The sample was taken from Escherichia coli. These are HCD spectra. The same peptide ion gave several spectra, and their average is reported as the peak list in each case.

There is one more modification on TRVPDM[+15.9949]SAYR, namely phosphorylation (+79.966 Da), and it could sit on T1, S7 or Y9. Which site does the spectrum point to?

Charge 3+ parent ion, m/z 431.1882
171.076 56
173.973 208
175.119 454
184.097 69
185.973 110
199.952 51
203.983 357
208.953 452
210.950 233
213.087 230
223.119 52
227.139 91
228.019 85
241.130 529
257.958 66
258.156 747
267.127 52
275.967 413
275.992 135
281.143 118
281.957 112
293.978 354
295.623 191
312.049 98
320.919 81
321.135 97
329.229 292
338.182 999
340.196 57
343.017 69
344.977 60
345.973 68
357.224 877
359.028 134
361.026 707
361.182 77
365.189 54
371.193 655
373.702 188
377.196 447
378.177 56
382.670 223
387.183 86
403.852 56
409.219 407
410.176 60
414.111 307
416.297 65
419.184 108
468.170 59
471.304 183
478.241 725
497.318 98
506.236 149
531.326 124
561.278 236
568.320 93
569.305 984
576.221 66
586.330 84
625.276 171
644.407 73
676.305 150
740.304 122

Compatible with y2 at 338.182 and y3 at 409.219: S7. Not compatible: Y9. S7 fits b2 at 258.156, b3 at 357.224 and b5 at 569.305; the alternative, T1, fails to. Answer: S7 (TRVPDM[+15.9949]S[+79.9663]AYR).

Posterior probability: 0.99
Peaks accounted for: 175.12 (y1), 213.09 (int PD), 241.13 (b2-NH3), 258.16 (b2), 329.23 (a3), 338.18 (y2), 340.20 (b3-NH3), 357.22 (b3), 409.22 (y3), 419.18 (y7-H3PO4 2+), 468.17 (y7 2+), 478.24 (y4-H3PO4), 569.31 (b5), 576.22 (y4), 625.28 (y5-H3PO4), 740.30 (y6-H3PO4)